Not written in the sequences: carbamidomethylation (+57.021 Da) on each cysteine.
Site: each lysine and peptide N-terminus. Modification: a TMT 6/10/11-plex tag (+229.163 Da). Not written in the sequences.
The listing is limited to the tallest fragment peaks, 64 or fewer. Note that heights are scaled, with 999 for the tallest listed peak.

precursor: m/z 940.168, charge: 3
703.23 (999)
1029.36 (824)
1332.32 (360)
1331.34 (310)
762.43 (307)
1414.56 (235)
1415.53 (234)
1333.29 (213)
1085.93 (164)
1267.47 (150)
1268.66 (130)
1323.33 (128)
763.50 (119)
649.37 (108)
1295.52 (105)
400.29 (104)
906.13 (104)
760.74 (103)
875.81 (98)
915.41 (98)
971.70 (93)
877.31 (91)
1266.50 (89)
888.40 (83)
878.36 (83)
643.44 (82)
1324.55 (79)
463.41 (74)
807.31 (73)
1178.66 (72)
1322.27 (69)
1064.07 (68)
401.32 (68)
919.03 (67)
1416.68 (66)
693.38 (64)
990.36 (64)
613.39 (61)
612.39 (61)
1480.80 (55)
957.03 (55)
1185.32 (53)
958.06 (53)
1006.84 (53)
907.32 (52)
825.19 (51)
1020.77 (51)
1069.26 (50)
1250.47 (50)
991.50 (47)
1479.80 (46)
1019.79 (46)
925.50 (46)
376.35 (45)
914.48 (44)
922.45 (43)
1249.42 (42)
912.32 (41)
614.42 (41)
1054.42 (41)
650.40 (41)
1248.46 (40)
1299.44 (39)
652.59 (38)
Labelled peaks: 376.35 = y1 +K | 649.37 = y3 +WS | 762.43 = y4 +I | 877.31 = y5 +D | 760.74 = y9++ | 875.81 = y11++ +TE | 957.03 = y12++ +Y | 1064.07 = y14++ +NV | 1266.50 = y17++ +YNE | 693.38 = b4 | 807.31 = b5 +N | 1299.44 = b9 | 1414.56 = b10 +D | 915.41 = b12++ +GK | 971.70 = b13++ +L | 1029.36 = b14++ +D | 1085.93 = b15++ +I | 1178.66 = b16++ +W | 888.40 = b6-H2O | 906.13 = b12-H2O++ | 703.23 = y8++ or y14-H2O+++ | 763.50 = y4 13C | 1415.53 = b10 13C
Proposed peptides:
  GYNENVYTEDGKLDIWSK (high)
Modifications: only the fixed ones | Molecular formula: C119[13C]12H199N26[15N]3O39 | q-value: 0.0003 | Species: Homo sapiens | Observed mass: 2817.482 Da | Order not shown by the fragments: Y2-E4, T8-E9, G11-K12

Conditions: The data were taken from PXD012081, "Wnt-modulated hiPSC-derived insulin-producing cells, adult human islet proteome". The biological material was derived from Homo sapiens. Sample details: run type: fraction series; material: hiPSC-derived pancreatic endocrine cells and adult pancreatic islets (mixed in TMT pool); extract: basic pH reversed-phase peptide fraction. Peptides were generated by digestion with trypsin. Instrument used: Orbitrap Fusion. Fragmentation used: CID. MS2 resolution: low (0.5 m/z tolerance).